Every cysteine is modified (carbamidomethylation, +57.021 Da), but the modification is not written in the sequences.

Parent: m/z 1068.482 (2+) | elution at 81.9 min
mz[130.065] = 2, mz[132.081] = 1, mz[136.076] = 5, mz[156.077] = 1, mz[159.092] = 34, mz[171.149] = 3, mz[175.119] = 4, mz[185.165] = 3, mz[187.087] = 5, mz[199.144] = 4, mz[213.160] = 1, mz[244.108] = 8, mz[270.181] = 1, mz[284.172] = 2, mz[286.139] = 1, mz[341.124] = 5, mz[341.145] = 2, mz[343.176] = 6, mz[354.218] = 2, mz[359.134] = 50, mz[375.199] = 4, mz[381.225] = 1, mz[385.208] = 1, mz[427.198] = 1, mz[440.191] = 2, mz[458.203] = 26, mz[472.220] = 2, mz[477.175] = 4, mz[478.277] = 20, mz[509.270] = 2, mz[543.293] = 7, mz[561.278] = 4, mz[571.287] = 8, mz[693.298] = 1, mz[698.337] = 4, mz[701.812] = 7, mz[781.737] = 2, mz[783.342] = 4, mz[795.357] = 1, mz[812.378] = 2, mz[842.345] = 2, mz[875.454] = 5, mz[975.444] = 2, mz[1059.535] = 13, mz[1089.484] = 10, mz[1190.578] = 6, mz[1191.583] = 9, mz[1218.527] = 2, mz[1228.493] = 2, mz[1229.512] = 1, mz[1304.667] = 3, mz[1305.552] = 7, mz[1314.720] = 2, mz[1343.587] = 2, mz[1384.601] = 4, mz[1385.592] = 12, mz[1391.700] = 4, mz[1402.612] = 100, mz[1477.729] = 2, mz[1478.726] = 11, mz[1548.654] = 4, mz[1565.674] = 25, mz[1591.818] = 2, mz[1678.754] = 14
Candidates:
#1 DGWVLYPSENYNHWAER (0.99)
Modified residues: none
Theoretical neutral mass: 2134.9497 Da
Share of listed intensity explained: 75%
Residues whose order the peaks leave open: D1-W3, A15-E16
What each peak is:
* 136.076 = imm(Y)
* 159.092 = imm(W)
* 175.119 = y1
* 185.165 = int VL-CO
* 213.160 = int VL
* 244.108 = int GW
* 341.124 = b3-H2O
* 343.176 = int GWV
* 359.134 = b3
* 375.199 = y3
* 440.191 = b4-H2O
* 458.203 = b4
* 543.293 = a5
* 561.278 = y4
* 571.287 = b5
* 693.298 = y11-NH3^2
* 698.337 = y5
* 701.812 = y11^2
* 783.342 = y12^2
* 795.357 = y6-NH3
* 812.378 = y6
* 975.444 = y7
* 1089.484 = y8
* 1218.527 = y9
* 1305.552 = y10
* 1384.601 = y11-H2O
* 1385.592 = y11-NH3
* 1402.612 = y11
* 1548.654 = y12-NH3
* 1565.674 = y12
* 1678.754 = y13

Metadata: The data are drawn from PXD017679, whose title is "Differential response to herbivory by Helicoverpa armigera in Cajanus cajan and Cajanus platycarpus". Sample from Cajanus cajan. Leaf protein extraction, FASP digestion with trypsin, C18 stage-tip cleanup, LC-MS/MS on Q Exactive HF. Experimental condition: material: leaf. Enzymatic digestion was performed using trypsin. For these measurements the instrument was Q Exactive HF.